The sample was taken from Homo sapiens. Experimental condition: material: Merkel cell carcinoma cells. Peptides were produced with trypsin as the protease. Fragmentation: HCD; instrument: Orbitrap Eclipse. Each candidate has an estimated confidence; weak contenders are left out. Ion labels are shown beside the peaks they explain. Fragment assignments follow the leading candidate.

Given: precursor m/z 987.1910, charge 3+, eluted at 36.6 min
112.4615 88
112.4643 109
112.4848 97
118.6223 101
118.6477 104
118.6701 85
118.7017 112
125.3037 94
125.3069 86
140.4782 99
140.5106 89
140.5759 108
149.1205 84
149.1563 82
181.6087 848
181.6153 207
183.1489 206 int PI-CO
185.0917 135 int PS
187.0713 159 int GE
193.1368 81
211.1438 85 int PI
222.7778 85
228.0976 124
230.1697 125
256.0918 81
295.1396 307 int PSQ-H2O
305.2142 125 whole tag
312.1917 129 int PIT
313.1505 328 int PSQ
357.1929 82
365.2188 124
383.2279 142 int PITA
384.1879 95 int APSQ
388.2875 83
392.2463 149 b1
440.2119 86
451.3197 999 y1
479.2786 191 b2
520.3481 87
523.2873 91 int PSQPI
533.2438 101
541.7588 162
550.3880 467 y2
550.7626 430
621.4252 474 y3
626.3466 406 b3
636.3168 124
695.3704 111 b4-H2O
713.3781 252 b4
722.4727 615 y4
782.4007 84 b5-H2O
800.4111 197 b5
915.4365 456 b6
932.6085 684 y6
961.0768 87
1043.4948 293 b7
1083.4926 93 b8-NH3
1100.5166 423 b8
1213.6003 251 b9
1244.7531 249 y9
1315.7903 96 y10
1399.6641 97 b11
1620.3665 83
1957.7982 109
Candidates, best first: {"(tmtpro)-SSFSSDQGLGESSAAPSQPITAVK(tmtpro)": "99%"}
Modified residues: a TMTpro tag on the N-terminus and a TMTpro tag on K24
Precursor mass error: +2.7 ppm
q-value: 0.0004
Protein: YLP motif-containing protein 1 (YLPM1, P49750)
Organism: Homo sapiens
Termini: one end was not made by the enzyme